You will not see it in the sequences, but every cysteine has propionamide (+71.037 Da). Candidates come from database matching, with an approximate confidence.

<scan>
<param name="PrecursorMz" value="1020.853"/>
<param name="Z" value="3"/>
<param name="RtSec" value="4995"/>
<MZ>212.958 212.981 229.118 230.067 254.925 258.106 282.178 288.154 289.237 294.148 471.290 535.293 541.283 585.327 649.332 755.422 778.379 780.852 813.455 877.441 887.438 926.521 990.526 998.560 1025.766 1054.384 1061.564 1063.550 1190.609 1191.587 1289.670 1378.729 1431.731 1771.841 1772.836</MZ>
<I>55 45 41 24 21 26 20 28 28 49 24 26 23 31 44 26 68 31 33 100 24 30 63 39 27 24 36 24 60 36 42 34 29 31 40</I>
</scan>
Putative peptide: SISTSTDAASVVHSTDLVVEAIVENLQM[Oxidation]K
Match probability: 0.90
Close rivals: n/a
Modified residues: oxidation on M28 | Calculated mass: 3059.5333 Da | Share of listed intensity explained: 53% | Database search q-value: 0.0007 | Protein: Hydroxyacyl-coenzyme A dehydrogenase, mitochondrial (HADH, F1N338) | Location: 99-127 | Taxon: Bos taurus | Neutral mass: 3059.537 Da | Specificity: one end was not made by the enzyme
Marked peaks:
y7+ 877.44
y6+ 778.38
y8+ 990.53
y10+ 1190.61
y2+ 294.15
y5+ 649.33
y11+ 1289.67
int(DL) 229.12
b18+ 13C 1772.84
y9+ 1061.56
b18+ 1771.84
b3+ 288.15
y4+ 535.29
int(DAA) 258.11
y4-CH4SO+ 471.29

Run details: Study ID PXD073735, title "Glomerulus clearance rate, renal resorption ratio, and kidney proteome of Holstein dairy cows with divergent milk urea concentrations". This sample is of Bos taurus origin. Recorded for this sample: strain: German Holstein; material: kidney cortex and medulla; medium: total mixed ration, 15% crude protein. The peptides come from proteins digested with trypsin. Run on Q Exactive HF.